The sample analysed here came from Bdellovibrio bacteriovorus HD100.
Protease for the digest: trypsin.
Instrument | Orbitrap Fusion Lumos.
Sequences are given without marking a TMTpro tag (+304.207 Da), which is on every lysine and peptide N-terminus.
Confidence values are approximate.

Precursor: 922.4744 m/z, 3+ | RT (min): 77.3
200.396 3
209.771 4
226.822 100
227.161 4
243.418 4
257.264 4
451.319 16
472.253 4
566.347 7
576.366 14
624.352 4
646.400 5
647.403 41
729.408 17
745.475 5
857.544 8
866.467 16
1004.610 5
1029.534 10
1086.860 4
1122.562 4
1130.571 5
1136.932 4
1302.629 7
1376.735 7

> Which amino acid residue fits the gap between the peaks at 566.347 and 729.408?
Spacing 163.061 -> tyrosine (Y), residue mass 163.063.

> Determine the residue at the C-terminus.
It is lysine (K).

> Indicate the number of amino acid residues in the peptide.
Length: 18 residues.

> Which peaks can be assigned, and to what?
| m/z | ion |
|---|---|
| 647.403 | b4 |
| 729.408 | y3 |
| 866.467 | y4 |
| 451.319 | y1 |
| 576.366 | b3 |
| 1029.534 | y5 |
| 857.544 | b6 |
| 566.347 | y2 |
| 1376.735 | b10 |
| 1004.610 | b7 |
| 1130.571 | y6 |
| 472.253 | PLFN internal |

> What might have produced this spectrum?
* TGIAPLFNEEQMTYHYDK, probability 0.99